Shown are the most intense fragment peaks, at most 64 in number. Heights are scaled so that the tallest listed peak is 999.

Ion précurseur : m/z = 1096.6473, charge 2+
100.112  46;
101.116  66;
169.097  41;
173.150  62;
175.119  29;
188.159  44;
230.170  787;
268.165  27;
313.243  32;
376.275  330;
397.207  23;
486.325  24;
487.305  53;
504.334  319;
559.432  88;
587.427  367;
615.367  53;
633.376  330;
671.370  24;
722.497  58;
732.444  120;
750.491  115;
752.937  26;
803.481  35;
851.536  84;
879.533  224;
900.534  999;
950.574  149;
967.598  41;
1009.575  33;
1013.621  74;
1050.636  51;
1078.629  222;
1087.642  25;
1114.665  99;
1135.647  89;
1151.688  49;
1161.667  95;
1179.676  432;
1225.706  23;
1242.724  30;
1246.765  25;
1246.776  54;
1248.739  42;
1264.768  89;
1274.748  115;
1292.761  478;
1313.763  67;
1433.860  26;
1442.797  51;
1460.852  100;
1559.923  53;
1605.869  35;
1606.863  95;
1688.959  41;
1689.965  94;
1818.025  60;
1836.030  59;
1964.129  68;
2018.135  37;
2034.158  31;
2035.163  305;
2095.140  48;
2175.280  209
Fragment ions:
  376.28 y1 +K(tmt)
  504.33 y2 +Q
  633.38 y3 +E
  732.44 y4 +V
  803.48 y5 +A
  900.53 y6 +P
  1013.62 y7 +I
  1114.67 y8 +T
  1242.72 y9 +Q
  1313.76 y10 +A
  1442.80 y11 +E
  1605.87 y12 +Y
  587.43 b1 +(tmt)-K(tmt)
  750.49 b2 +Y
  879.53 b3 +E
  950.57 b4 +A
  1078.63 b5 +Q
  1179.68 b6 +T
  1292.76 b7 +I
  1460.85 b9 +PA
  1559.92 b10 +V
  1688.96 b11 +E
  486.33 y2-18
  487.31 y2-17
  615.37 y3-18
  1225.71 y9-17
  1161.67 b6-18
  1274.75 b7-18
  559.43 a1
  722.50 a2
  851.54 a3
  1050.64 a5
  1151.69 a6
  1264.77 a7
  1087.64 precursor-18^2
  169.10 int PA
  268.17 int PAV
  397.21 int PAVE
  230.17 cleaved tag
Matches:
1) (tmt)-K(tmt)YEAQTIPAVEQK(tmt) (99%)
PTMs: a TMT 6/10/11-plex tag on the N-terminus, a TMT 6/10/11-plex tag on K1 and a TMT 6/10/11-plex tag on K13
Intensity explained: 79%
Bonds covered: 12 of 12
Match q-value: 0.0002
Source protein: Putative NAD(P)H nitroreductase SAV2523 (SAV2523, Q99RB2)
Position in protein: 107-119
Taxon: Staphylococcus aureus
Order not fixed by the main ion series: none

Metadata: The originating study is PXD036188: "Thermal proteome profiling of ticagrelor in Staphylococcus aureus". The sample was obtained from Staphylococcus aureus. The sample: tmt mix: ticagrelor doses and temperatures (2D thermal proteome profiling). For digestion, trypsin was used. What were the spectra measured on? Q Exactive.